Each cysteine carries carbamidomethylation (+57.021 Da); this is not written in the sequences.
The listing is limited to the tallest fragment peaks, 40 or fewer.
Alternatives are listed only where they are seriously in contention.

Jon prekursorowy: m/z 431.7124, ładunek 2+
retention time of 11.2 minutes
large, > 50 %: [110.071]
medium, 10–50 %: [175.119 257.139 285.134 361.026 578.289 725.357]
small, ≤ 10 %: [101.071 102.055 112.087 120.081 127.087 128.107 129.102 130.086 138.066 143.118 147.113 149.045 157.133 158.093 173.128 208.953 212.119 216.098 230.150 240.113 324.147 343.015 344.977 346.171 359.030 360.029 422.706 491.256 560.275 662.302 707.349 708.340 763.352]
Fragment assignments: [(175.119, "y(1)"), (491.256, "y(4)"), (578.289, "y(5)"), (725.357, "y(6)"), (285.134, "b(2)"), (158.093, "y(1)-NH3"), (346.171, "y(3)-NH3"), (560.275, "y(5)-H2O"), (707.349, "y(6)-H2O"), (257.139, "a(2)"), (422.706, "p-H2O++"), (216.098, "internal SQ"), (101.071, "immonium Q"), (110.071, "immonium H"), (112.087, "immonium R-NH3"), (120.081, "immonium F")]
Leading candidate: HFSQTSR, probability 98%
Modifications: none
Error: +1.1 ppm
Taxon: Homo sapiens
Measured neutral mass: 861.410 Da
Stretches of unproven order: Q4-S6

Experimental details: The sample derives from Homo sapiens. Sample conditions: run type: fraction series; strain: MHCC97H; material: cells; health: hepatocellular carcinoma; method: Q Exactive, data-dependent LC-MS/MS. Note that fragmentation was by HCD.